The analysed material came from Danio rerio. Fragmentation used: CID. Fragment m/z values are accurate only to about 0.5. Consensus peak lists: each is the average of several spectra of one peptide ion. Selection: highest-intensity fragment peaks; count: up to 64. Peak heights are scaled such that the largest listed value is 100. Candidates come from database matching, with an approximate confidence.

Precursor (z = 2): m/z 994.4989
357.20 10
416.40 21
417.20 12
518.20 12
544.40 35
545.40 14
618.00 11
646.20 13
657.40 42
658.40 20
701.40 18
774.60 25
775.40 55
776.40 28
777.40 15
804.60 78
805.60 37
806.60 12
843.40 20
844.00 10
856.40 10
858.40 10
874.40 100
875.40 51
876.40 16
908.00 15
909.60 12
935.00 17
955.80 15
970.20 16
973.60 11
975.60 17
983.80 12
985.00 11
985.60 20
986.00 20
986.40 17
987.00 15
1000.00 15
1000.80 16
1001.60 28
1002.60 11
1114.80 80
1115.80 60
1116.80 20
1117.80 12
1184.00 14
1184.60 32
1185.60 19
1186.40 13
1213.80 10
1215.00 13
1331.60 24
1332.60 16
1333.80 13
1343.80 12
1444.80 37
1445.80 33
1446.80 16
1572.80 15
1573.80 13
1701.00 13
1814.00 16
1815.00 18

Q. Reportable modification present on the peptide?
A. Yes. To report: acetylation on the N-terminus.

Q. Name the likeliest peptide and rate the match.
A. (+42.01)-MESQQEVNPVFLQQLR
Certainty: confident, 99%
Alternatives: none found

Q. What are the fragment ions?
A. y3 +QLR (416.40), y4 +Q (544.40), y5 +L (657.40), y6 +F (804.60), y8 +PV (1000.80), y9 +N (1114.80), y10 +V (1213.80), y15 (1815.00), y15++ (908.00), b4 (518.20), b5 +Q (646.20), b6 +E (775.40), b7 +V (874.40), b10 +NPV (1184.60), b11 +F (1331.60), b12 +L (1444.80), b13 +Q (1572.80), b14 +Q (1701.00), b15 +L (1814.00), b7-H2O (856.40), parent-H2O++ (985.60), y4 M+1 (545.40), y5 M+1 (658.40), b6 M+1 (776.40), y6 M+1 (805.60), b7 M+1 (875.40), y9 M+1 (1115.80), b10 M+1 (1185.60), b11 M+1 (1332.60), b12 M+1 (1445.80), b13 M+1 (1573.80)

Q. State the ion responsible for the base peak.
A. m/z 874.40 corresponds to b7, i.e. the first 7 residues (MESQQEV), charge 1+.